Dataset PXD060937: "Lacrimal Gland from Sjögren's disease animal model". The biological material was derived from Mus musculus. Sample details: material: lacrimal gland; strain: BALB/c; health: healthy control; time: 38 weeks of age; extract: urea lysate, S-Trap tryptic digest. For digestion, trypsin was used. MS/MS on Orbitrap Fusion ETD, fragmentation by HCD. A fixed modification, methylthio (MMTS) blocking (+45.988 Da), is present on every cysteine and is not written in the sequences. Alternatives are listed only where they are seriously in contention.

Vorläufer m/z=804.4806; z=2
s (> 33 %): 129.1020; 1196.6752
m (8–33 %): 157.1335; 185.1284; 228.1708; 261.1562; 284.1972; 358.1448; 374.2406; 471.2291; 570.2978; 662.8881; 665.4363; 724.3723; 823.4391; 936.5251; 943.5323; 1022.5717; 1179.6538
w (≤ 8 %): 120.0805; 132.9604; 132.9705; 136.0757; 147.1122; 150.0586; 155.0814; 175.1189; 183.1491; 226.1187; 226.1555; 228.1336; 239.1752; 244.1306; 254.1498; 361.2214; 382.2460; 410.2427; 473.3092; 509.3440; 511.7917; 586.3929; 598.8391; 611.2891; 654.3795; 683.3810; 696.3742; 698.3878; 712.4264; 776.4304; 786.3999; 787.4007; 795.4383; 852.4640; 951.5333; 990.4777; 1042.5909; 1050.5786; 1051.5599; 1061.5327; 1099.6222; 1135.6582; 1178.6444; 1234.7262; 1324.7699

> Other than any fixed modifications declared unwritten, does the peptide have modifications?
No modification to report.

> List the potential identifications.
AIVKPGVPMEIVLNK (very high, 99%)

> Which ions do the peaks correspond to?
129.1020: y1-H2O, 147.1122: y1, 155.0814: int(PG), 157.1335: a2, 185.1284: b2, 226.1555: int(KP), 228.1336: int(LN), 228.1708: int(VK), 244.1306: y2-NH3, 254.1498: int(PGV), 261.1562: y2, 284.1972: b3, 358.1448: int(PME), 374.2406: y3, 382.2460: int(VKPG), 471.2291: int(PMEI), 473.3092: y4, 509.3440: b5, 511.7917: b10²⁺, 570.2978: int(PMEIV), 586.3929: y5, 598.8391: y11²⁺, 611.2891: int(PGVPME), 654.3795: y12-NH3²⁺, 662.8881: y12²⁺, 665.4363: b7, 683.3810: int(PMEIVL), 712.4264: y13²⁺, 943.5323: y8, 1022.5717: b10, 1042.5909: y9, 1099.6222: y10, 1135.6582: b11, 1179.6538: y11-NH3, 1196.6752: y11, 1234.7262: b12, 1324.7699: y12

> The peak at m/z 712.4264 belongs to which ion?
That's y13²⁺ at m/z 712.4264, in other words the last 13 residues (VKPGVPMEIVLNK), charge 2+.